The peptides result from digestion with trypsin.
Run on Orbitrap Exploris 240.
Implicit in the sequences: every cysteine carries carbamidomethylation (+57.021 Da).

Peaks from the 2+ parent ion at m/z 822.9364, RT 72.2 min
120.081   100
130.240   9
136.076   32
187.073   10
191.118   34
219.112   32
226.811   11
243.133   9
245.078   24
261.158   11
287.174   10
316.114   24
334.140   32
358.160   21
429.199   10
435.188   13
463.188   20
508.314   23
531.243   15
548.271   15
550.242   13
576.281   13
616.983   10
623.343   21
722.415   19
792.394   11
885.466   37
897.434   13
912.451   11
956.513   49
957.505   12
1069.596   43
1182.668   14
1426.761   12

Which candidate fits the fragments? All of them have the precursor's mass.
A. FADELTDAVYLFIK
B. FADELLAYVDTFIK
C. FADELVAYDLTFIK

B, peptide FADELLAYVDTFIK.

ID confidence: 90%
Fragment assignments:
immonium F 120.08
immonium Y 136.08
int AD 187.07
a2 191.12
b2 219.11
int EL 243.13
int DE 245.08
int ADE 316.11
b3 334.14
int DEL 358.16
int ADEL 429.20
a4 435.19
b4 463.19
y4 508.31
y5 623.34
y6 722.42
y7 885.47
y8 956.51
y9 1069.60
y10 1182.67
y12 1426.76